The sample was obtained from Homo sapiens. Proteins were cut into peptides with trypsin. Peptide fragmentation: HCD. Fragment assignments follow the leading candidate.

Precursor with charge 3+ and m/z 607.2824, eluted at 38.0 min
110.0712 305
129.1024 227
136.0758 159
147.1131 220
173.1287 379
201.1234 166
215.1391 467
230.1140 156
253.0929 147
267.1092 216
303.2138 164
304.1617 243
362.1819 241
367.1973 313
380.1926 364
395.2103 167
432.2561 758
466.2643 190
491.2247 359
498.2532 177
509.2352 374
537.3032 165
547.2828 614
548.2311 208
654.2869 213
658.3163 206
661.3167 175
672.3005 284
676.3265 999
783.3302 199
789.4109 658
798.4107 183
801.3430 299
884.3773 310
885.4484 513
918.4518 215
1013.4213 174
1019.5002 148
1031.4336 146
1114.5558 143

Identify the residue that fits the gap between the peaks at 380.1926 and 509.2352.
The gap is 129.0426, which matches glutamate (E), residue mass 129.0426.

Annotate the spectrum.
y(1) +K = 147.1131; y(2) +R = 303.2138; y(3) +E = 432.2561; y(4) +D = 547.2828; y(5) +E = 676.3265; y(6) +L = 789.4109; y(6)++ = 395.2103; y(7) +E = 918.4518; y(8) +T = 1019.5002; b(3) +Q[+0.9840]LH = 380.1926; b(4) +E = 509.2352; b(5) +Y = 672.3005; b(6) +E = 801.3430; b(8) +TE = 1031.4336; y(1)-H2O = 129.1024; y(5)-H2O = 658.3163; b(3)-H2O = 362.1819; b(4)-H2O = 491.2247; b(5)-H2O = 654.2869; b(6)-H2O = 783.3302; b(7)-H2O = 884.3773; b(8)-H2O = 1013.4213; a(2) = 215.1391; internal-HE = 267.1092; H immonium = 110.0712; Y immonium = 136.0758

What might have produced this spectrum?
Q[+0.9840]LHEYETELEDERK
Reliability: very high
Competing matches: none close

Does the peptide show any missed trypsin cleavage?
1 found, after R13.